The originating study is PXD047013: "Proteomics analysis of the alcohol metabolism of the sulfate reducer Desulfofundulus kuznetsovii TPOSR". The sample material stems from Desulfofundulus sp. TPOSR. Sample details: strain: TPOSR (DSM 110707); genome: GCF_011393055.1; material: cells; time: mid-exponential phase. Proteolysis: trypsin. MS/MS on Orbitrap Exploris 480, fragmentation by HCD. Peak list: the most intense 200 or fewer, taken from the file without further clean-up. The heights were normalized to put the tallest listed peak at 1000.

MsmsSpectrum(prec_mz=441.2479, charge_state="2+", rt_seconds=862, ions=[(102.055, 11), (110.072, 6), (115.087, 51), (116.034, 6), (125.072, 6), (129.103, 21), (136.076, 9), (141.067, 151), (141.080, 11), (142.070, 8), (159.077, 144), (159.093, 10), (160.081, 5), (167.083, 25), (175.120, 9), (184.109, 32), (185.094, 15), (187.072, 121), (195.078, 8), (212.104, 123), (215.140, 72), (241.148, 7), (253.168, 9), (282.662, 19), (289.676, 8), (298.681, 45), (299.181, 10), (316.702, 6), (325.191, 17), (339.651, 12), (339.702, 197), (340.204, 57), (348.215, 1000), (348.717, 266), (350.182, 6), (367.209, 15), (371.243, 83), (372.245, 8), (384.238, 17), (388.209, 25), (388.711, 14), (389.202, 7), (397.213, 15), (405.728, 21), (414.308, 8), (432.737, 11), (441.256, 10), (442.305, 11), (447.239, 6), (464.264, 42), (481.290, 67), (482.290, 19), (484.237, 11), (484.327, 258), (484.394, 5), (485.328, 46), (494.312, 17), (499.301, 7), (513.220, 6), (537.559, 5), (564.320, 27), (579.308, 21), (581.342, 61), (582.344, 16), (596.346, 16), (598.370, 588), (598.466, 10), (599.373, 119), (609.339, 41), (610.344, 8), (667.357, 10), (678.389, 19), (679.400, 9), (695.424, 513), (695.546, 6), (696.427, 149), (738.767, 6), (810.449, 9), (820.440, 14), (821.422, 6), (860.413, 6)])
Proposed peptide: ADPNLRPV (99%)
Formula: C38H64N12O12
Precursor error: +5.2 ppm
Intensity explained: 83%
Bond coverage: 6 of 7
Protein match: Small ribosomal subunit protein uS9 (rpsI, A0A1M6GB14)
Residues: 90-97
Measured neutral mass: 880.481 Da
Cleavage: one end was not made by the enzyme
Order taken from the database: P7-V8
Peak annotations:
- y2, 215.140
- y3, 371.243
- y4, 484.327
- y5, 598.370
- y6, 695.424
- y6²⁺, 348.215
- y7, 810.449
- y7²⁺, 405.728
- b2, 187.072
- b6, 667.357
- y5-NH3, 581.342
- y6-NH3²⁺, 339.702
- y7-NH3²⁺, 397.213
- a2, 159.077
- precursor-NH3²⁺, 432.737
- internal PN-CO, 184.109
- internal PN, 212.104
- internal PNL, 325.191
- internal NLR, 384.238
- internal PNLR, 481.290
- a2 13C, 160.081
- y6-NH3²⁺ 13C, 340.204
- y6²⁺ 13C, 348.717
- y3 13C, 372.245
- internal PNLR 13C, 482.290
- y4 13C, 485.328
- y5-NH3 13C, 582.344
- y5 13C, 599.373
- y6 13C, 696.427